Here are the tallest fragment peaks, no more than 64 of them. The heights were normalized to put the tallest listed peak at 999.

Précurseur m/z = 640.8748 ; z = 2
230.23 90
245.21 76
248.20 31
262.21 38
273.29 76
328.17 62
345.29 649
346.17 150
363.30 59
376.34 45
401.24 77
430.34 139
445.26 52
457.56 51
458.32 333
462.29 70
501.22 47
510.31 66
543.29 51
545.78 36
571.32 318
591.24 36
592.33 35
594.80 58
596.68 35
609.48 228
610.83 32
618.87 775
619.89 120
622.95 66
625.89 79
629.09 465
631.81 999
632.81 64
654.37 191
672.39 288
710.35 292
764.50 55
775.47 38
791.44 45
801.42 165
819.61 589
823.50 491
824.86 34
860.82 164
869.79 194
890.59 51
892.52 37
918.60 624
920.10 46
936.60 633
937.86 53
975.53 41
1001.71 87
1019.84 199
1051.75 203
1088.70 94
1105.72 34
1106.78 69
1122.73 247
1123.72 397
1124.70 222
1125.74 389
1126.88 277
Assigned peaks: 245.21 (y2-NH3); 262.21 (y2); 345.29 (b1); 363.30 (y3); 430.34 (a2); 445.26 (y4-NH3); 458.32 (b2); 462.29 (y4); 543.29 (a3); 571.32 (b3); 591.24 (y5-H2O); 609.48 (y5); 631.81 (precursor-H2O++); 654.37 (b4-H2O); 672.39 (b4); 710.35 (y6); 801.42 (b5-H2O); 819.61 (b5); 823.50 (y7); 890.59 (a6); 918.60 (b6); 936.60 (y8); 1001.71 (b7-H2O); 1019.84 (b7); 1088.70 (b8-H2O); 1106.78 (b8)
Peptide call: [TMT6plex]-DILTFVTSR
P(correct): 0.99
Modifications: a TMT 6/10/11-plex tag on the N-terminus | Molecular formula: C55[13C]4H98N13[15N]O17 | Calculated monoisotopic mass: 1279.7339 Da | Precursor error: +0.9 ppm | Explained intensity: 58% | Cleavages seen: 8 of 8 | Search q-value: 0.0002 | Protein: non-specific serine/threonine protein kinase (PAPYR_9450, A0ABQ8U8A2) | Species: Paratrimastix pyriformis | Neutral mass: 1279.735 Da | Order not fixed by the main ion series: none

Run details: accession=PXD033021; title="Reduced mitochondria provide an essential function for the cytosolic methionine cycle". Material from Paratrimastix pyriformis was analysed. The sample: material: cells; tmt channels: differential centrifugation subcellular fractions (LOPIT). Enzyme: trypsin. Recorded with CID fragmentation (instrument: Orbitrap Fusion). Fragment tolerance: 0.5 m/z.